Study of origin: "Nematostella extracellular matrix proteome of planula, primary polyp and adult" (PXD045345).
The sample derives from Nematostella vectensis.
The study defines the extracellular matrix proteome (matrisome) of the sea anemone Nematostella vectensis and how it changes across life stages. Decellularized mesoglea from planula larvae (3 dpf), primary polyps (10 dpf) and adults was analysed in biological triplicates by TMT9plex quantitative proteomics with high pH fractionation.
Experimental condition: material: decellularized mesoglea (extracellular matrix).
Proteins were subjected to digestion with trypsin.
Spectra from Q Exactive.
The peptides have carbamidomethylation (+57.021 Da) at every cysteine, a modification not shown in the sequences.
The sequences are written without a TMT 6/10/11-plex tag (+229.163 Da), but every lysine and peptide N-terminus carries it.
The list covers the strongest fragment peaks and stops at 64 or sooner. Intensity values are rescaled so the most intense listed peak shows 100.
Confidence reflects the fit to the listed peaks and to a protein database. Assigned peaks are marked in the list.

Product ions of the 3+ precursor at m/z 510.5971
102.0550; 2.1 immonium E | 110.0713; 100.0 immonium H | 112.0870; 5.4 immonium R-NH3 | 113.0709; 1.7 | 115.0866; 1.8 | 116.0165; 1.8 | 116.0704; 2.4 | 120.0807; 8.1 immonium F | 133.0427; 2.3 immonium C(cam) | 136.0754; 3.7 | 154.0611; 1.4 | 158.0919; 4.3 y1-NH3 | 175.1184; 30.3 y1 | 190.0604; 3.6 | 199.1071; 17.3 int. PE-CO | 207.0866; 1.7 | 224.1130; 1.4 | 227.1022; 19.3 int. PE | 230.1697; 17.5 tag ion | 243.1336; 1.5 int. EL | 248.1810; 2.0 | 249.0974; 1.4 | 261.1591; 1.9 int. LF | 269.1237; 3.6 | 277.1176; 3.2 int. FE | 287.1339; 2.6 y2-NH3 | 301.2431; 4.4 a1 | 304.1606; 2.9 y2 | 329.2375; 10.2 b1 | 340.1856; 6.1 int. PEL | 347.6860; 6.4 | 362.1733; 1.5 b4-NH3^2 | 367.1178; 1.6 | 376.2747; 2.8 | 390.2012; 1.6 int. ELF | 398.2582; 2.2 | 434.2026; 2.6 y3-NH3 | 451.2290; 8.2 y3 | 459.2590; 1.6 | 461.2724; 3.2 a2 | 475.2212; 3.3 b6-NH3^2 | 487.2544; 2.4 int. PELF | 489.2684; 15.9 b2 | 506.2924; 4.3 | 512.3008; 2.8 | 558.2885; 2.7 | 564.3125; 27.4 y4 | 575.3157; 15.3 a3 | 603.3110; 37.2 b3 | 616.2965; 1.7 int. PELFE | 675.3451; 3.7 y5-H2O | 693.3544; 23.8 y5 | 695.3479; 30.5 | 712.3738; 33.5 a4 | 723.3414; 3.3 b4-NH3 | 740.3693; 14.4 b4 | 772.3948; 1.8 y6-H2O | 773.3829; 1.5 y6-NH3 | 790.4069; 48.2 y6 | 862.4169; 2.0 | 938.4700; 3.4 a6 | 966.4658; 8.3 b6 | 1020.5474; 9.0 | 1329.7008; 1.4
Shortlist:
#1 VCNHPELFER, 0.99
Chemical formula: C64[13C]4H105N18[15N]O19S; Monoisotopic mass: 1528.7659 Da; Explained intensity: 84%; Species: Nematostella vectensis; Order not shown by the fragments: none